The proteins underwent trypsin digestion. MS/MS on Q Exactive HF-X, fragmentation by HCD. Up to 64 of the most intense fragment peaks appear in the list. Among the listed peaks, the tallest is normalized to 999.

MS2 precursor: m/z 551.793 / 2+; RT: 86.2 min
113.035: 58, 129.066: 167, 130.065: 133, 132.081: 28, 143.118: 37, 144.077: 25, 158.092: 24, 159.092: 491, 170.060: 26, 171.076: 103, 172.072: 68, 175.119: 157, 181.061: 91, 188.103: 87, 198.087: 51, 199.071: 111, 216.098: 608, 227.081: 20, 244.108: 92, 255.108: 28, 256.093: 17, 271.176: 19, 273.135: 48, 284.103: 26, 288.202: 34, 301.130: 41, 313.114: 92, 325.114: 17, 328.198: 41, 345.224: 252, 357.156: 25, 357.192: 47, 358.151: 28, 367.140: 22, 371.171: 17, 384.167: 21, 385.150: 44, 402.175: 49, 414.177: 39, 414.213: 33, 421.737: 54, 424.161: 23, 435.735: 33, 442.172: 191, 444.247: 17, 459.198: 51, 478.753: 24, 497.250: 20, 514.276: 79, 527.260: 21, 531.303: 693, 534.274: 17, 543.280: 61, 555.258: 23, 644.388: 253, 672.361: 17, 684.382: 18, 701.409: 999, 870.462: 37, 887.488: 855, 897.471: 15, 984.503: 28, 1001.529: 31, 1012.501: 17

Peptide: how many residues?
A total of 9 residues.

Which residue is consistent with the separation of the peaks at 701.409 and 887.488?
The gap amounts to 186.079; the matching residue is tryptophan (W) at residue mass 186.079.

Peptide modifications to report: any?
No, none.

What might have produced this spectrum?
1. TNWGIWGIR [high, 99%]

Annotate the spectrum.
[(158.092, "y_1-NH3+"), (159.092, "immonium W"), (175.119, "y_1+"), (188.103, "a_2+"), (198.087, "b_2-H2O+"), (199.071, "b_2-NH3+"), (216.098, "b_2+"), (244.108, "int WG"), (271.176, "y_2-NH3+"), (273.135, "int NW-CO"), (288.202, "y_2+"), (301.130, "int NW"), (328.198, "y_3-NH3+"), (345.224, "y_3+"), (357.192, "int WGI"), (358.151, "int NWG"), (384.167, "b_3-H2O+"), (385.150, "b_3-NH3+"), (402.175, "b_3+"), (414.213, "int GIWG"), (435.735, "y_7-NH3++"), (442.172, "b_4-NH3+"), (444.247, "y_7++"), (459.198, "b_4+"), (514.276, "y_4-NH3+"), (531.303, "y_4+"), (543.280, "precursor-NH3++"), (555.258, "b_5-NH3+"), (644.388, "y_5+"), (684.382, "y_6-NH3+"), (701.409, "y_6+"), (870.462, "y_7-NH3+"), (887.488, "y_7+"), (984.503, "y_8-NH3+"), (1001.529, "y_8+")]

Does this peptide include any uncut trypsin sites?
Zero missed sites.

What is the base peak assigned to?
m/z 701.409 is y_6+: the last 6 residues (GIWGIR), charge 1+.

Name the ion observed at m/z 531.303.
At m/z 531.303: y_4+, corresponding to the last 4 residues (WGIR), charge 1+.